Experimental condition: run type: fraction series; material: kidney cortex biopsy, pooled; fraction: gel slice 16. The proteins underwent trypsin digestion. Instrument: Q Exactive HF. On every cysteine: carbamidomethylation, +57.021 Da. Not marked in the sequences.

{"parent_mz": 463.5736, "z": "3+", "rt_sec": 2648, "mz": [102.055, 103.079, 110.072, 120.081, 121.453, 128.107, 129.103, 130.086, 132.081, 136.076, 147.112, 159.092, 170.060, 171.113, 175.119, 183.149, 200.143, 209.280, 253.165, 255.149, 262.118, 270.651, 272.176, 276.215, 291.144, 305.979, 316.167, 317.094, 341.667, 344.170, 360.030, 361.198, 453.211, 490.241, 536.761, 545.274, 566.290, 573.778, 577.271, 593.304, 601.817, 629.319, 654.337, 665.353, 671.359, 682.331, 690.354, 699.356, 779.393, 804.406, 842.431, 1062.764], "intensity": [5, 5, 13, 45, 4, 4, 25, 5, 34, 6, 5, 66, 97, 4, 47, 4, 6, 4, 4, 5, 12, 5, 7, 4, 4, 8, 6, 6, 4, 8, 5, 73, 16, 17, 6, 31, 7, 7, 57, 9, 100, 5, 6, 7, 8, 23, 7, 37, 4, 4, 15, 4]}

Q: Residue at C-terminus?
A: Arginine, symbol R.

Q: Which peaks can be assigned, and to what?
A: 102.055 (imm. E) | 159.092 (imm. W) | 175.119 (y1) | 272.176 (a2) | 341.667 (b5-17^2+) | 344.170 (y2-17) | 361.198 (y2) | 490.241 (y3) | 536.761 (y8-17^2+) | 545.274 (y8^2+) | 577.271 (y4) | 593.304 (y9-17^2+) | 601.817 (y9^2+) | 671.359 (a5) | 682.331 (b5-17) | 690.354 (y5) | 699.356 (b5) | 804.406 (y6)

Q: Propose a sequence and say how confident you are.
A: WIRENISEWR, high

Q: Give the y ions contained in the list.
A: y1, y2, y3, y4, y5, y6, y8 and y9.

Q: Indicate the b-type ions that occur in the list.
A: b5.

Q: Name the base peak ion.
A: Peak m/z 601.817 -> y9^2+: the last 9 residues (IRENISEWR), charge 2+.

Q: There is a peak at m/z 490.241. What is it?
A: At m/z 490.241: y3, corresponding to the last 3 residues (EWR), charge 1+.